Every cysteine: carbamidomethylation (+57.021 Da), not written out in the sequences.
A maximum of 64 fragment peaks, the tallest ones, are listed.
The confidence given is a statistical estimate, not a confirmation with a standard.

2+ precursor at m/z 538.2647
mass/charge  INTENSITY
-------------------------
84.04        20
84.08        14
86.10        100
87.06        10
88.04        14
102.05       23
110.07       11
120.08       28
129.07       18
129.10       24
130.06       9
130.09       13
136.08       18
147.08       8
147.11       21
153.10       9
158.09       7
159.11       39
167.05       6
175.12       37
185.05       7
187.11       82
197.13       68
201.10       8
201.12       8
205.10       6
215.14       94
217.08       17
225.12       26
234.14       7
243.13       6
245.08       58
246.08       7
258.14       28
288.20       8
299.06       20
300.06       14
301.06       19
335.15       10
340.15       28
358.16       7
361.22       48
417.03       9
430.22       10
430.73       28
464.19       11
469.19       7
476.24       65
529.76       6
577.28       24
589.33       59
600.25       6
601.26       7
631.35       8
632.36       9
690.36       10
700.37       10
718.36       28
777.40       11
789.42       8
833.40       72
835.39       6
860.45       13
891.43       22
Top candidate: EIDELDSVR
P(correct): 99%
Modifications: none | Elemental formula: C44H74N12O19 | Protein match: Kelch repeat-containing protein 1 (KEL1, P38853) | Species: Saccharomyces cerevisiae | Measured neutral mass: 1074.515 Da
Interpreted peaks: [(175.12, "y_1"), (361.22, "y_3"), (476.24, "y_4"), (589.33, "y_5"), (718.36, "y_6"), (833.40, "y_7"), (243.13, "b_2"), (358.16, "b_3"), (158.09, "y_1-NH3"), (700.37, "y_6-H2O"), (225.12, "b_2-H2O"), (340.15, "b_3-H2O"), (469.19, "b_4-H2O"), (102.05, "a_1"), (215.14, "a_2"), (529.76, "p-NH3²⁺"), (159.11, "SV-CO internal"), (187.11, "SV internal"), (217.08, "DE-CO internal"), (245.08, "DE internal"), (84.04, "imm E-H2O"), (86.10, "imm L/I"), (88.04, "imm D")]

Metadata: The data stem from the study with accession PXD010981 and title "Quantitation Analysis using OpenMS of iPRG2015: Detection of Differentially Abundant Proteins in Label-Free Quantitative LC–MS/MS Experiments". The analysed material came from Saccharomyces cerevisiae. Benchmark study testing how statistical analysis affects the detection of differentially abundant proteins in label-free LC-MS/MS. Four samples with a constant yeast tryptic digest background were spiked with six proteins at different known amounts, and each sample was analysed in three acquisitions. This project holds the OpenMS analysis exported to mzTab. Sample details: strain: S288c (ATCC 204508); material: tryptic digest of whole cells with spiked-in protein digests; spike-in mixture: sample 1. Protein cleavage by trypsin. The mass spectrometer used was Q Exactive, with HCD as the fragmentation method.